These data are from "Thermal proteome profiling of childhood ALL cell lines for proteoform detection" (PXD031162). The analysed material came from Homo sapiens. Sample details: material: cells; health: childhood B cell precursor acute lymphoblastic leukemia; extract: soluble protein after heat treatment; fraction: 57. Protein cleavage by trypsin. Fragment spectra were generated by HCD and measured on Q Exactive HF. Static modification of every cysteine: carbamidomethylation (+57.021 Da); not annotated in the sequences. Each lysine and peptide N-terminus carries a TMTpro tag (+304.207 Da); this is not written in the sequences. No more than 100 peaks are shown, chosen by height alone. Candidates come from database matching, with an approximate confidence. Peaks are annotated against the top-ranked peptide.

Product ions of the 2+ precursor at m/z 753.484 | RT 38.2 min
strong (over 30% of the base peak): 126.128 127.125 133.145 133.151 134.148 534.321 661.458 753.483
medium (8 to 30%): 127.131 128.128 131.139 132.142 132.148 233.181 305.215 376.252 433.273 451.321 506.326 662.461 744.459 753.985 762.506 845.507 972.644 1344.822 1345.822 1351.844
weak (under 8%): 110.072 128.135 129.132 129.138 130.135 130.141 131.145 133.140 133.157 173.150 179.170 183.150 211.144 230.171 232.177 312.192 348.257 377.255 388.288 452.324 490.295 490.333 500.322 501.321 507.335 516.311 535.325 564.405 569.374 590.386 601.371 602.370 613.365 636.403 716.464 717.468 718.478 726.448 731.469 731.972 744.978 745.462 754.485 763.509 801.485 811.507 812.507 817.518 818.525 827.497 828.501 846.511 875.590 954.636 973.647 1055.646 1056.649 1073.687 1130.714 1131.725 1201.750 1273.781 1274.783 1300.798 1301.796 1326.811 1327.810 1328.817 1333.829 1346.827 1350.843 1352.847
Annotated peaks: 126.128 tag reporter; 127.125 tag reporter; 127.131 tag reporter; 128.128 tag reporter; 128.135 tag reporter; 129.132 tag reporter; 129.138 tag reporter; 130.135 tag reporter; 130.141 tag reporter; 131.139 tag reporter; 131.145 tag reporter; 132.142 tag reporter; 132.148 tag reporter; 133.140 tag reporter; 133.145 tag reporter; 133.151 tag reporter; 133.157 tag reporter; 134.148 tag reporter; 183.150 PI-CO internal; 211.144 PI internal; 305.215 cleaved tag; 312.192 TPI internal; 348.257 a1; 376.252 b1; 377.255 b1 isotope; 433.273 b2; 451.321 y1; 452.324 y1 isotope; 506.326 a3; 516.311 b3-H2O; 534.321 b3; 535.325 b3 isotope; 564.405 y2; 613.365 b4-H2O; 661.458 y3; 662.461 y3 isotope; 716.464 a5; 717.468 a5 isotope; 726.448 b5-H2O; 744.459 b5; 745.462 b5 isotope; 753.483 precursor++; 753.985 precursor++ isotope; 754.485 precursor++ 2nd isotope; 762.506 y4; 763.509 y4 isotope; 827.497 b6-H2O; 828.501 b6-H2O isotope; 845.507 b6; 846.511 b6 isotope; 875.590 y5; 954.636 y6-H2O; 972.644 y6; 973.647 y6 isotope; 1055.646 b8; 1056.649 b8 isotope; 1073.687 y7; 1130.714 y8; 1131.725 y8 isotope
Putative peptide: AGTPITPLK
Assignment confidence: confident
Modified residues: only the fixed ones; Intensity explained: 86%; Bond coverage: 8 of 8; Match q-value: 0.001; Organism: Homo sapiens; Neutral mass: 1504.953 Da; Specificity: one end was not made by the enzyme; Residues the ladder does not order: none